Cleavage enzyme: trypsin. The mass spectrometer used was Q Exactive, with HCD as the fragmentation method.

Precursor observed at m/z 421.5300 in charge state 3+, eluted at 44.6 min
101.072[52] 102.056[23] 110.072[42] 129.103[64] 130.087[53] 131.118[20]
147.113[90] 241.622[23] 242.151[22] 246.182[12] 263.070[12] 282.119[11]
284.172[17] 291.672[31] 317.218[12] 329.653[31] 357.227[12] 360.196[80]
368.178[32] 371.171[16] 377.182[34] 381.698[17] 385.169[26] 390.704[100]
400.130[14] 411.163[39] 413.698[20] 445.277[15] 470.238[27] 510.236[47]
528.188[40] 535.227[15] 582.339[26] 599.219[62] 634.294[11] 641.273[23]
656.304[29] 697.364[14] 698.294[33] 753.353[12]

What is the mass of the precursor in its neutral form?
First m/z − 1.00728, then × 3: 1261.568 Da.

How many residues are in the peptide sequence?
Residue count: 12.

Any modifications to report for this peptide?
Nope.

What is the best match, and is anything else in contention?
SGHEVPGEGEHK
Probability: 0.99

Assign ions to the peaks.
y1 (147.113) | y2 (284.172) | y4 (470.238) | y6 (656.304) | y7 (753.353) | y7^2+ (377.182) | b3 (282.119) | b4 (411.163) | b5 (510.236) | y1-18 (129.103) | y1-17 (130.087) | y7-18^2+ (368.178) | E immonium (102.056) | H immonium (110.072)